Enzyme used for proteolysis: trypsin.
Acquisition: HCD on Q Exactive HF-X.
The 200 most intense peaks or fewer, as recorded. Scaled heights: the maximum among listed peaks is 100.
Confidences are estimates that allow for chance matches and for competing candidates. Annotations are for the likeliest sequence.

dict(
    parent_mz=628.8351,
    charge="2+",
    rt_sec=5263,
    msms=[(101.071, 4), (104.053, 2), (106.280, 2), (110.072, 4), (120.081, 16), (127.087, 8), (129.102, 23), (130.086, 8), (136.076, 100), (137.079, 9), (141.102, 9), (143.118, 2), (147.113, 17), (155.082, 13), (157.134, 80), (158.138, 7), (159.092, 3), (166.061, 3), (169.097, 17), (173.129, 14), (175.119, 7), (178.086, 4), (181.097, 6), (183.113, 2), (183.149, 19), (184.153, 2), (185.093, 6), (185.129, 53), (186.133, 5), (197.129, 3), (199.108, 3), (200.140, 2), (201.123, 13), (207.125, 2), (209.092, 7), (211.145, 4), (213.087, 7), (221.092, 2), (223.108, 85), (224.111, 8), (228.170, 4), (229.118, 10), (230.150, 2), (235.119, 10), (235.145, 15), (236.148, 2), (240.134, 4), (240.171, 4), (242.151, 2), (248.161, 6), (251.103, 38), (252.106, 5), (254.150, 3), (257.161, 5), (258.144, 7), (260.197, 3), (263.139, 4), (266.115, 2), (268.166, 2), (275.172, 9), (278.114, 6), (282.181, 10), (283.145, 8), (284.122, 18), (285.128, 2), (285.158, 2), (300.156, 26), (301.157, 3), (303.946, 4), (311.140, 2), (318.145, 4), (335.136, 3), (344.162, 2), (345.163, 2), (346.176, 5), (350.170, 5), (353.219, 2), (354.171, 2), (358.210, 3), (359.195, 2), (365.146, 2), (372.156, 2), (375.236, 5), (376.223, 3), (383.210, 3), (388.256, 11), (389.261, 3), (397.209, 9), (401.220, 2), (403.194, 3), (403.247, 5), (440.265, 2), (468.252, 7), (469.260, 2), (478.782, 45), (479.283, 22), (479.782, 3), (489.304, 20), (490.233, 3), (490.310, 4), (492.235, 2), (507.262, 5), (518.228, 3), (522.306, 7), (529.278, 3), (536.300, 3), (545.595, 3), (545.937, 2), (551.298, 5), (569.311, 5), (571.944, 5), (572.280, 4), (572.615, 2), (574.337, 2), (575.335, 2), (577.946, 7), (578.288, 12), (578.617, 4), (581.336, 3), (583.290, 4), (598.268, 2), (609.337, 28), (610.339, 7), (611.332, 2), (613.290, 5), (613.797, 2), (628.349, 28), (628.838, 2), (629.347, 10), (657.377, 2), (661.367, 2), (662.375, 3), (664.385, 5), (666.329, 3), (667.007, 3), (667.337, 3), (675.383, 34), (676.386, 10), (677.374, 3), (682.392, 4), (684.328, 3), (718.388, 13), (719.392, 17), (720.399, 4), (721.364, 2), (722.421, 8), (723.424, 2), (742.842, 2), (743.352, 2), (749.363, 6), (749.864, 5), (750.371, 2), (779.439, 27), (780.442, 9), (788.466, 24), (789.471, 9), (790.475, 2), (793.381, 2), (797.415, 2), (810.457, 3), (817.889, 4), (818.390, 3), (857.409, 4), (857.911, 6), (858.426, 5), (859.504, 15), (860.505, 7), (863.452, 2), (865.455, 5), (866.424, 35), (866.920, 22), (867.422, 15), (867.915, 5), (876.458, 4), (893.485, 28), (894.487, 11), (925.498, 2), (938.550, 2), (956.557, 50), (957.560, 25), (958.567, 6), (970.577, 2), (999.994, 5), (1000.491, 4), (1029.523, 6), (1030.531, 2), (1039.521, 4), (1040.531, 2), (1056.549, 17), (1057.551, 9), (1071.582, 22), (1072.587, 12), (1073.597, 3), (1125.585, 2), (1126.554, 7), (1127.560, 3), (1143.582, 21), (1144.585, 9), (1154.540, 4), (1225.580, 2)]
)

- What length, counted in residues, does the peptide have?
  11 residues long.

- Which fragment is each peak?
  175.12 y1 | 375.24 y3 | 522.31 y4 | 609.34 y5 | 722.42 y6 | 779.44 y7 | 893.49 y8 | 1056.55 y9 | 1143.58 y10 | 201.12 b2 | 358.21 y3-NH3 | 876.46 y8-NH3 | 1039.52 y9-NH3 | 1126.55 y10-NH3 | 183.11 b2-H2O | 346.18 b3-H2O | 518.23 b5-NH3 | 173.13 a2 | 628.84 p++ | 240.13 internal GLS-H2O | 258.14 internal GLS | 285.16 internal NGL | 335.14 internal YNG | 365.15 internal SYN | 120.08 immonium F | 136.08 immonium Y | 137.08 immonium Y isotope | 610.34 y5 isotope | 723.42 y6 isotope | 780.44 y7 isotope | 894.49 y8 isotope | 1040.53 y9-NH3 isotope | 1057.55 y9 isotope | 1127.56 y10-NH3 isotope | 1144.59 y10 isotope

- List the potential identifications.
  ISYNGLSFSIR
Assignment confidence: almost certain
Competing matches: none found
Another precursor seems to contribute: ALDPALWTIQK (2+, m/z 628.36): 147.11 y1 | 185.13 b2 | 275.17 y2 | 300.16 b3 | 388.26 y3 | 397.21 b4 | 489.30 y4 | 675.38 y5 | 788.47 y6 | 859.50 y7 | 956.56 y8 | 1071.58 y9